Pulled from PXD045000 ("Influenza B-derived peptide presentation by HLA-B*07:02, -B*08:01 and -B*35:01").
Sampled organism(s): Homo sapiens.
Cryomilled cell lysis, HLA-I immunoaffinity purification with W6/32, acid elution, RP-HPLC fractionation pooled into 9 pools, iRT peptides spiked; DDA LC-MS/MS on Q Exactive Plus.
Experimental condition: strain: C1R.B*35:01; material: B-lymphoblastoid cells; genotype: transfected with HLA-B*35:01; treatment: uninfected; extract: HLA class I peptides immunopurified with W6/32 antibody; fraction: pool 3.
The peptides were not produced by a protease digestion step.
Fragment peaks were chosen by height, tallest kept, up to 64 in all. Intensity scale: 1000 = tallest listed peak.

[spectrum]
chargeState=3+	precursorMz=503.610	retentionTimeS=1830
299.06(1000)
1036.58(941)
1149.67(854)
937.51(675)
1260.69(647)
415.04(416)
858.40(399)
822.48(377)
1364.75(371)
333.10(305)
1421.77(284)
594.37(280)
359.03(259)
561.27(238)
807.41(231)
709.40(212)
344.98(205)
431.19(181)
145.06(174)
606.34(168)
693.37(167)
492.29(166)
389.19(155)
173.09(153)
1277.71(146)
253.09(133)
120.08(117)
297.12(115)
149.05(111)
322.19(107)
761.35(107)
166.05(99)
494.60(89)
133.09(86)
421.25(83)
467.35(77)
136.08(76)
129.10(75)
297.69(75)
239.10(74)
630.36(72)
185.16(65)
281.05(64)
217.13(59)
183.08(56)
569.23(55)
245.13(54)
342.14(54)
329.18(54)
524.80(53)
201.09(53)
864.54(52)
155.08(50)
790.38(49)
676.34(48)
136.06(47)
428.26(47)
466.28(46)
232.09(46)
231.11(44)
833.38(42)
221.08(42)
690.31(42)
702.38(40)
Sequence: SGSQIVDIDKRKY (0.99)
PTMs: none
Formula: C65H109N19O22
Monoisotopic mass: 1507.7995 Da
Explained intensity: 47%
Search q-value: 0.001
Protein match: Gamma-aminobutyric acid receptor-associated protein-like 2 (GABARAPL2, P60520)
Neutral mass: 1507.808 Da
Order not shown by the fragments: R11-Y13
Ion assignments: 1036.58 (y8+); 1149.67 (y9+); 937.51 (y7+); 1260.69 (y10-NH3+); 822.48 (y6+); 1364.75 (y11+); 1421.77 (y12+); 594.37 (y4+); 709.40 (y5+); 145.06 (b2+); 1277.71 (y10+); 136.08 (immonium Y); 297.69 (y4++); 630.36 (y10-H2O++); 342.14 (b4-H2O+); 329.18 (int SQI); 466.28 (y3+); 232.09 (b3+); 702.38 (y12-H2O++)
Probable second peptide in the scan: EANSNAVRF (2+, m/z 504.25): 201.09 (b2+); 322.19 (y2+); 421.25 (y3+); 492.29 (y4+); 606.34 (y5+); 693.37 (y6+); 807.41 (y7+)